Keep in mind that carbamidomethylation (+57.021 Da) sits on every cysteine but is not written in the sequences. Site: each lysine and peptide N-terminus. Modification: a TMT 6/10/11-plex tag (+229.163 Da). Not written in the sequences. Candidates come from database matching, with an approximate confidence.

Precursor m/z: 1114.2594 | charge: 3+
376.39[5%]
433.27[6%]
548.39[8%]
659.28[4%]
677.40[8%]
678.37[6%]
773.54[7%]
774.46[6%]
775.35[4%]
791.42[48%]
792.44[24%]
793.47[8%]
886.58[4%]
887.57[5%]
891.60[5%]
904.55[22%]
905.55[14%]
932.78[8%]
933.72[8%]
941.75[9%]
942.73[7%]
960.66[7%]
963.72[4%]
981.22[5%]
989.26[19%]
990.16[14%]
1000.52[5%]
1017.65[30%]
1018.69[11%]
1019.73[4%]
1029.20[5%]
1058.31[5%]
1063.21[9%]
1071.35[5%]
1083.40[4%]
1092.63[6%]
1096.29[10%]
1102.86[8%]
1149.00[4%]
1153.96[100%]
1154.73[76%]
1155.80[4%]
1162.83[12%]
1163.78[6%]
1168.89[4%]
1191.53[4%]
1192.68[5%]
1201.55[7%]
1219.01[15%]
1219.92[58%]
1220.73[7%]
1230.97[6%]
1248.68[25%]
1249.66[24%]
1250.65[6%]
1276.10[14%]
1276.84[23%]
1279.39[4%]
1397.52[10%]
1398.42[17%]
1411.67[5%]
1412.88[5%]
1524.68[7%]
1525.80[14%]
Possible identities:
  YLDDLNEGVYIQQTLETVLLNEDGK | 0.99
Modified residues: only the fixed ones
Monoisotopic mass: 3339.7492 Da
Error: +2.2 ppm
Bonds covered: 12 of 24
Protein's organism: Homo sapiens
Order not fixed by the main ion series: Y1-E7, G8-V9, Q12-T14, L15-V18
Annotation: y1 376.39 | y2 433.27 | y3 548.39 | y4 677.40 | y5-H2O 773.54 | y5 791.42 | y5 iso1 792.44 | y6-H2O 886.58 | y6-NH3 887.57 | y6 904.55 | y6 iso1 905.55 | b14-H2O++ 932.78 | b14++ 941.75 | b15-H2O++ 989.26 | y7-NH3 1000.52 | y7 1017.65 | y7 iso1 1018.69 | b7 1092.63 | b18-H2O++ 1153.96 | b18++ 1162.83 | b19++ 1219.01 | b9 1248.68 | b9 iso1 1249.66 | b20++ 1276.10 | b22++ 1397.52 | b10 1411.67 | b11 1524.68

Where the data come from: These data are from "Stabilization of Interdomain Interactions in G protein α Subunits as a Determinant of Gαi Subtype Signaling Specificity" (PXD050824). The material is from Homo sapiens. The protease used was trypsin. Spectra were acquired by CID fragmentation; the instrument was Orbitrap Fusion. MS2 resolution: low (0.5 m/z tolerance).